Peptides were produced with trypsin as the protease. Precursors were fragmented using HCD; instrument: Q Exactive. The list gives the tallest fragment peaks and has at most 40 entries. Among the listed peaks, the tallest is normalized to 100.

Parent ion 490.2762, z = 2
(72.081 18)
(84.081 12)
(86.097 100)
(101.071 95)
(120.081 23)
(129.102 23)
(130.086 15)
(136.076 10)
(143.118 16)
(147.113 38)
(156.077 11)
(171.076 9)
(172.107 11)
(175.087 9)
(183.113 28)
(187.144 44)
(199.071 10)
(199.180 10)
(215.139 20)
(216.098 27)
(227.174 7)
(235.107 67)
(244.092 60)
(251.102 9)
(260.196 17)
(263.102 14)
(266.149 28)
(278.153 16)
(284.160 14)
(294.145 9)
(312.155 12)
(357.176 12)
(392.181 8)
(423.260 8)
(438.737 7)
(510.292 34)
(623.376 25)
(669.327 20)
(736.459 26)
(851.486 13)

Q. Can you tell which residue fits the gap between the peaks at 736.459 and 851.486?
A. The observed gap, 115.027, agrees with the residue mass of aspartate (D), 115.027.

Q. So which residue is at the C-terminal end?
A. Residue: lysine (K).

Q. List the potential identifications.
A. [+57.0215]-ADLISYLK
ID confidence: 0.85
Alternatives: something else (0.15)

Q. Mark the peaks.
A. 147.113 y1, 260.196 y2, 423.260 y3, 510.292 y4, 623.376 y5, 736.459 y6, 851.486 y7, 244.092 b2, 357.176 b3, 129.102 y1-H2O, 130.086 y1-NH3, 101.071 a1, 216.098 a2, 199.180 internal-LI-CO, 227.174 internal-LI, 251.102 internal-SY, 84.081 imm K-NH3, 86.097 imm L/I, 136.076 imm Y

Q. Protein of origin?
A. Cytochrome c domain-containing protein (PSYICH_LOCUS1919, A0A9P0CIY4), residues 97 to 104.